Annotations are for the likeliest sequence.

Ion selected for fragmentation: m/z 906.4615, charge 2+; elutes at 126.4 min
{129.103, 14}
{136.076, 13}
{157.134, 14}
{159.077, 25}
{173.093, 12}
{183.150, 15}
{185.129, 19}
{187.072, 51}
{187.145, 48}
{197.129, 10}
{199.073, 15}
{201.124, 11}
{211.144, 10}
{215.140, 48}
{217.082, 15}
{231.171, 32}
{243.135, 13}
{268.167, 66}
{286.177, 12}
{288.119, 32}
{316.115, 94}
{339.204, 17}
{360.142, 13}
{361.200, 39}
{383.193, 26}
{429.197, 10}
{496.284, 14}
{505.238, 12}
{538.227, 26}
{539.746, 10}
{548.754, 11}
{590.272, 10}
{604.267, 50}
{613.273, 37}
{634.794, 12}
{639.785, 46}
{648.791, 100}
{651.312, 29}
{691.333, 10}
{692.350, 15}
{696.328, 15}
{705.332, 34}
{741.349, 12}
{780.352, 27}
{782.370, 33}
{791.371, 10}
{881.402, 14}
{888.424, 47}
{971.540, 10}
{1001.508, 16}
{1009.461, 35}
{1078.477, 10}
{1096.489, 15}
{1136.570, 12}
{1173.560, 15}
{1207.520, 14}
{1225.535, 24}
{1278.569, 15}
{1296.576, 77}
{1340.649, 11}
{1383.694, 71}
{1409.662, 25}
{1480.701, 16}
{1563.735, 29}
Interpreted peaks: 231.171: y2 | 538.227: b5 | 651.312: b6 | 780.352: b7 | 881.402: b8 | 1009.461: b10 | 505.238: b10^2+ | 1096.489: b11 | 548.754: b11^2+ | 1225.535: b12 | 613.273: b12^2+ | 1296.576: b13 | 648.791: b13^2+ | 1409.662: b14 | 705.332: b14^2+ | 1480.701: b15 | 791.371: b16^2+ | 1078.477: b11-H2O | 539.746: b11-H2O^2+ | 1207.520: b12-H2O | 604.267: b12-H2O^2+ | 1278.569: b13-H2O | 639.785: b13-H2O^2+ | 696.328: b14-H2O^2+ | 1563.735: b16-H2O | 782.370: b16-H2O^2+ | 217.082: a2 | 157.134: internal AL-CO | 159.077: internal TG | 173.093: internal AT | 185.129: internal AL | 187.145: internal TI-CO | 197.129: internal TI-H2O | 215.140: internal TI | 243.135: internal LE | 268.167: internal LAT-H2O | 286.177: internal LAT | 288.119: internal ETG
Match: EDHGVLETGASEALATIV (prob. 0.99)
Modified residues: none; Formula: C77H126N20O30; Error: +7.5 ppm; Matched intensity: 64%; Bond coverage: 11 of 17; Taxon: Nematostella vectensis; Precursor neutral mass: 1810.908 Da; Peptide ends: one end was not made by the enzyme

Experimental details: Source organism: Nematostella vectensis. The proteins underwent trypsin digestion. Acquisition: HCD on Q Exactive.